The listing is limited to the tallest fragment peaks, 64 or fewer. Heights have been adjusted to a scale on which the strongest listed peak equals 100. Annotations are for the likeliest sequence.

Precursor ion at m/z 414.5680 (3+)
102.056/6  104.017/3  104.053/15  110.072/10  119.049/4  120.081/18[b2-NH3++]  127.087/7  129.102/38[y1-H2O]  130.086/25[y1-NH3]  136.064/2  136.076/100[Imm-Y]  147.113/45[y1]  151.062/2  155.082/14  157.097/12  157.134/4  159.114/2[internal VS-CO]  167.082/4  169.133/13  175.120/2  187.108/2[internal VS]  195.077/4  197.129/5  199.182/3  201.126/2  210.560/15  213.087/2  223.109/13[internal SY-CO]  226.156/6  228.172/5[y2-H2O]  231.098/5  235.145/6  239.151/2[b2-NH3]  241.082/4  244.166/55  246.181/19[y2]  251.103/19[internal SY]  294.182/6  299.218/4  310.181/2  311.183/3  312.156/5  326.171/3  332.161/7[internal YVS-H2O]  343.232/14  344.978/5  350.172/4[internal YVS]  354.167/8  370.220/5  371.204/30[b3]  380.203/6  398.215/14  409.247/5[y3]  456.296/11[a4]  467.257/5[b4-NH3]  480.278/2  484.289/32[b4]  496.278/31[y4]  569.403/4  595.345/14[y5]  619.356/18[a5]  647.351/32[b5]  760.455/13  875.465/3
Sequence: VRDLYVSYVK (confidence 99%)
Modifications: none; Calculated mass: 1240.6816 Da; Share of listed intensity explained: 62%; Order taken from the database: V1-D3

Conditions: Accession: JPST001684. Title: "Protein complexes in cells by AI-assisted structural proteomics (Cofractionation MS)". The sample material stems from Bacillus subtilis subsp. subtilis str. 168. The sample: strain: 168. Proteins were digested with trypsin. The peptides were measured on Q Exactive.